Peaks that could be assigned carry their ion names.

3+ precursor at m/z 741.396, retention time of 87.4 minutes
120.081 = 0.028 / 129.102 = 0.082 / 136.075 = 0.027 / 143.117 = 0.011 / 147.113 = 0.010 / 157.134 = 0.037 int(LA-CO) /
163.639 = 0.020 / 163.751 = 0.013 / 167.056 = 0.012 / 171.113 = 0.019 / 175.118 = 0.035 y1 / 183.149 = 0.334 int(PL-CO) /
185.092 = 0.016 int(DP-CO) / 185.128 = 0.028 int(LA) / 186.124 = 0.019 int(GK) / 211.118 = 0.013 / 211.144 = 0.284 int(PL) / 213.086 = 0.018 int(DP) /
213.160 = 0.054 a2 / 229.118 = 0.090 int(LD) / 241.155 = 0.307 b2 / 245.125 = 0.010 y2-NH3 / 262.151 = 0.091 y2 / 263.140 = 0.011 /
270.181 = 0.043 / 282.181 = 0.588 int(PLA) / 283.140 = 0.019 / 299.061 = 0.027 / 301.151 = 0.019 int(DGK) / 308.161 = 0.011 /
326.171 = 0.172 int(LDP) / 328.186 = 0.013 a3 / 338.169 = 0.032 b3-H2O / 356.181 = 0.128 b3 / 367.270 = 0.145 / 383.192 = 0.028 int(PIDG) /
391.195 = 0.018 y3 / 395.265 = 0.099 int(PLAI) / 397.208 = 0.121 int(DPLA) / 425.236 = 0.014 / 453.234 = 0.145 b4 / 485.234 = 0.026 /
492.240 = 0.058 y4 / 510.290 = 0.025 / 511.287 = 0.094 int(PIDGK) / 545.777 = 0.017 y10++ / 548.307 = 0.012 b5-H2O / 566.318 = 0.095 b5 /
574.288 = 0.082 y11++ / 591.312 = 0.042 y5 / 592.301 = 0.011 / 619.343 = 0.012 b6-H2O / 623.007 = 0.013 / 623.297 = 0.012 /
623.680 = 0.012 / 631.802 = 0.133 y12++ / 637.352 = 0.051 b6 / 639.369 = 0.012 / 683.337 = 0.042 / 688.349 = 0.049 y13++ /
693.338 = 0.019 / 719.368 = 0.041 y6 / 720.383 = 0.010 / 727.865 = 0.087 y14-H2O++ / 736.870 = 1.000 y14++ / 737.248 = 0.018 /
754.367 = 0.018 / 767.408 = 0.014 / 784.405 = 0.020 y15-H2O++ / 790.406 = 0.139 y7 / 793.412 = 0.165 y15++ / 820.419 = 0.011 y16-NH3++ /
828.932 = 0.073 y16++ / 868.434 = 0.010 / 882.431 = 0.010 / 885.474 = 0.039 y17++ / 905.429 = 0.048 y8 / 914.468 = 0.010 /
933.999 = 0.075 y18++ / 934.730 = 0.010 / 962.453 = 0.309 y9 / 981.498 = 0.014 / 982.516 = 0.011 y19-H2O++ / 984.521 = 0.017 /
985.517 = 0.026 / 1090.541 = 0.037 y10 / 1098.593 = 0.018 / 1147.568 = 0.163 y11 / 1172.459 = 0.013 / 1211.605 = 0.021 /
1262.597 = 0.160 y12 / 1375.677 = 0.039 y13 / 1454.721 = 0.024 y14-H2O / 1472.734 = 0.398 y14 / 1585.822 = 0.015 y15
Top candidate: [+27.9949]-VLDPLAIPIDGKGDAQVTESR
Posterior probability: 0.85
Alternative assignments: none in contention
Modifications: formylation on the N-terminus | Explained intensity: 87% | Bonds covered: 19 of 20 | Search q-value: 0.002 | Source protein: ATP synthase subunit alpha (atpA, A0A6B7IHV9) | Residues: 106-126

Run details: Conditions of this sample: organism: Undaria pinnatifida; medium: Provasoli enriched seawater; extract: acid-extracted histones, in-gel trypsin digest; method: Orbitrap Astral, data-dependent acquisition. The protein sample was treated with trypsin for digestion. Ions fragmented via HCD.